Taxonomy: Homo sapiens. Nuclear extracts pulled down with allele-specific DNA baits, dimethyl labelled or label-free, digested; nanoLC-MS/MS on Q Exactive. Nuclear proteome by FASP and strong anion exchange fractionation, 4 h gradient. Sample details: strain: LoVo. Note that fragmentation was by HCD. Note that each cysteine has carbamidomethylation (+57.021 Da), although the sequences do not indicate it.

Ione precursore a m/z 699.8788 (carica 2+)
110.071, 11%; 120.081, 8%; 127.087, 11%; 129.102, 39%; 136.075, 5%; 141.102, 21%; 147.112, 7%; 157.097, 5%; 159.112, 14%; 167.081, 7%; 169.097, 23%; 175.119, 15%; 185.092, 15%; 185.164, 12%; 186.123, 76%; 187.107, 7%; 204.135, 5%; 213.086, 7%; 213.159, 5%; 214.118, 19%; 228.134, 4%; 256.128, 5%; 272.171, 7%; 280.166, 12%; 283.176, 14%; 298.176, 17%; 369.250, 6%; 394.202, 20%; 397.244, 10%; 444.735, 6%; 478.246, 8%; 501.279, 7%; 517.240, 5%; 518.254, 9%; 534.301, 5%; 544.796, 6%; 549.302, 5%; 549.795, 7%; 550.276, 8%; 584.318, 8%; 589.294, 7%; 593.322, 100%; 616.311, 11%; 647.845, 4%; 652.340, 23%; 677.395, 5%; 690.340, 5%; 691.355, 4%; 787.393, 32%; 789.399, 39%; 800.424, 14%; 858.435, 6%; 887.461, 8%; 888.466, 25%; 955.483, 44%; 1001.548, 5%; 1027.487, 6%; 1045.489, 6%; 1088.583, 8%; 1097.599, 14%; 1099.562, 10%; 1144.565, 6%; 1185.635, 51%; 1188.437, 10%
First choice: NVPSIVHSQVYR (confidence 0.99)
Error: +1.1 ppm
Backbone bonds with an ion: 7 of 11
Protein match: Glutamine and serine-rich protein 1 (QSER1, Q2KHR3)
Measured neutral mass: 1397.743 Da
Order not shown by the fragments: N1-V2, S8-Y11
Assigned peaks: 110.07: immonium H | 136.08: immonium Y | 157.10: internal-PS-28 | 167.08: internal-PS-18 | 175.12: y1 | 185.09: internal-PS | 185.16: internal-IV-28 | 186.12: a2 | 213.16: internal-IV | 214.12: b2 | 228.13: internal-QV | 280.17: internal-PSI-18 | 283.18: a3 | 298.18: internal-PSI | 397.24: internal-VPSI | 444.74: y7(2+) | 501.28: y8(2+) | 534.30: internal-PSIVH | 544.80: y9(2+) | 584.32: y10-18(2+) | 593.32: y10(2+) | 652.34: y5 | 789.40: y6 | 888.47: y7 | 1001.55: y8 | 1088.58: y9 | 1185.64: y10